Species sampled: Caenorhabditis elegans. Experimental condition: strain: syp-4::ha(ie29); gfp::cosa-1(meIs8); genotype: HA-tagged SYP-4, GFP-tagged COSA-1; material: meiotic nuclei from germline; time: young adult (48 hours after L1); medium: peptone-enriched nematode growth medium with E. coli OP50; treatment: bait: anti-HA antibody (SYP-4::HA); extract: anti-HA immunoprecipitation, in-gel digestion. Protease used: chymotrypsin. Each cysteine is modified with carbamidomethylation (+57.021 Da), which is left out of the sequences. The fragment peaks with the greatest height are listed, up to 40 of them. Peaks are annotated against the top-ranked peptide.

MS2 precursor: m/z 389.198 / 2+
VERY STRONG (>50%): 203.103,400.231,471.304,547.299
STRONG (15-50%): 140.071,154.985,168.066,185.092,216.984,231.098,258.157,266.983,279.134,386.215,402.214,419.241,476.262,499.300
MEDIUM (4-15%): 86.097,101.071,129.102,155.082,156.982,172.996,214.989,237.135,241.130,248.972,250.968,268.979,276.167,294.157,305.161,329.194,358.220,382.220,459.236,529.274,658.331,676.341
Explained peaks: 419.241 is y3; 476.262 is y4; 547.299 is y5; 676.341 is y6; 231.098 is b2; 305.161 is y2-NH3; 402.214 is y3-NH3; 459.236 is y4-NH3; 658.331 is y6-H2O; 203.103 is a2; 382.220 is internal AGPR
Plausible peptides: {"TEAGPRF": "99%"}
Modifications: none; Molecular formula: C34H52N10O11; Calculated monoisotopic mass: 776.3817 Da; Share of listed intensity explained: 40%; Cleavages seen: 4 of 6; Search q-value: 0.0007; Organism: Caenorhabditis elegans; Measured neutral mass: 776.381 Da